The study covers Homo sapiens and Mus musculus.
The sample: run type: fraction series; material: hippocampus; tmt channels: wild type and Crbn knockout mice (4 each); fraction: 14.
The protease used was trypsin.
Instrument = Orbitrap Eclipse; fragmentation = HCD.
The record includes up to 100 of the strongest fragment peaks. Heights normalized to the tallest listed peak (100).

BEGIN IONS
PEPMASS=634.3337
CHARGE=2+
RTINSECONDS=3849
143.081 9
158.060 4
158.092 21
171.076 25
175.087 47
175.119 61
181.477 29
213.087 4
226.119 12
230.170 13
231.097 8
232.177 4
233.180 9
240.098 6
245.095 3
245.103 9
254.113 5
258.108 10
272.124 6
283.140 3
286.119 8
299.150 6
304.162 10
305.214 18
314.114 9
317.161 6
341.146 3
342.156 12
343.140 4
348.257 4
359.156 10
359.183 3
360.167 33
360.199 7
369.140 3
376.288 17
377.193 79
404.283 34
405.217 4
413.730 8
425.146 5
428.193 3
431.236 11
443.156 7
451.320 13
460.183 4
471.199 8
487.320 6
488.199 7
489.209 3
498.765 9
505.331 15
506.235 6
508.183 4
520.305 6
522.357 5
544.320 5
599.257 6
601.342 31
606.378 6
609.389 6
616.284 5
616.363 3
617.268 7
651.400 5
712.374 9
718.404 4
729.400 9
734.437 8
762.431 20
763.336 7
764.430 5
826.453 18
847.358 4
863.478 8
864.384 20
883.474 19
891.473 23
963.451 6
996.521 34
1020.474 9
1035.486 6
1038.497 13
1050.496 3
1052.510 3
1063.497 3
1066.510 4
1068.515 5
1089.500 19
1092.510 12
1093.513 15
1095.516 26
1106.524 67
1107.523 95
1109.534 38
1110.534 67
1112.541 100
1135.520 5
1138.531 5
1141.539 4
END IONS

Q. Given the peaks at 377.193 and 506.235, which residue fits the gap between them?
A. Between the peaks lies a gap of 129.042, matching glutamate (E), for which the residue mass is 129.043.

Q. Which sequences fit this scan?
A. [TMTpro]-VTEQEW[Oxidation]R, probability 90%

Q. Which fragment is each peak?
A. 158.092: y1-17; 175.119: y1; 305.214: cleaved tag; 341.146: TEQ-18 internal; 359.156: TEQ internal; 359.183: y2-18; 360.167: y2-17; 376.288: a1; 377.193: y2; 404.283: b1; 460.183: QEW[Oxidation] internal; 487.320: b2-18; 488.199: TEQE internal; 489.209: y3-17; 505.331: b2; 506.235: y3; 606.378: a3; 616.284: y4-18; 616.363: b3-18; 617.268: y4-17; 734.437: a4; 762.431: b4; 763.336: y5; 847.358: y6-17; 863.478: a5; 864.384: y6; 891.473: b5

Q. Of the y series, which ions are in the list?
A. y1, y2, y3, y5 and y6.

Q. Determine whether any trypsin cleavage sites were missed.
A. Count: 0.